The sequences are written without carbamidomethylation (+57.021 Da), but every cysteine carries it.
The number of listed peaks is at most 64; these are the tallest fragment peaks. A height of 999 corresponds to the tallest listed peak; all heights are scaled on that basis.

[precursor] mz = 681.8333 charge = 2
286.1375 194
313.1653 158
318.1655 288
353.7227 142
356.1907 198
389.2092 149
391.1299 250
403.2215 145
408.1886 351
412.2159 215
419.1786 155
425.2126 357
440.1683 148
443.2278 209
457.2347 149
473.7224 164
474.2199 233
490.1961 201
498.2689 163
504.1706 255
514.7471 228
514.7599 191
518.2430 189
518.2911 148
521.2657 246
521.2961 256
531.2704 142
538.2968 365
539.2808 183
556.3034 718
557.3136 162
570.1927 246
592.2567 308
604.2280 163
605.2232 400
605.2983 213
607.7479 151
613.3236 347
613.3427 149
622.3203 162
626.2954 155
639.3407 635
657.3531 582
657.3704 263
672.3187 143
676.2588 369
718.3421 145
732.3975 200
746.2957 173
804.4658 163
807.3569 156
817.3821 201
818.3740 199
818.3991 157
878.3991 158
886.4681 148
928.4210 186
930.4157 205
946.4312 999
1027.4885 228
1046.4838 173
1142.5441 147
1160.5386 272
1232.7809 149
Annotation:
318.1655 → y3+ +DAL
807.3569 → y7+
356.1907 → b3+ +QVQ
443.2278 → b4+ +S
556.3034 → b5+ +L
657.3531 → b6+ +T
817.3821 → b7+ +C
946.4312 → b8+ +E
1160.5386 → b10+ +VD
425.2126 → b4-H2O+
538.2968 → b5-H2O+
539.2808 → b5-NH3+
639.3407 → b6-H2O+
928.4210 → b8-H2O+
1027.4885 → b9-H2O+
286.1375 → internal-VDA
391.1299 → internal-TCE
490.1961 → internal-TCEV
Proposed sequence: QVQSLTCEVDAL (prob. 99%)
Modified residues: only the fixed ones; Intensity explained: 41%; Backbone bonds with an ion: 8 of 11; From protein: Vimentin (VIM, P08670); Protein positions: 322-333; Protein's organism: Homo sapiens; Neutral mass: 1361.652 Da; Residues the ladder does not order: Q1-Q3, A11-L12

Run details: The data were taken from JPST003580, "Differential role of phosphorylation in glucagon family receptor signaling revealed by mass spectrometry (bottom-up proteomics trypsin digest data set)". The material is from Homo sapiens. Sample conditions: strain: FreeStyle 293-F; material: cells; treatment: vehicle (DMSO); time: 10 min. The protease used was trypsin.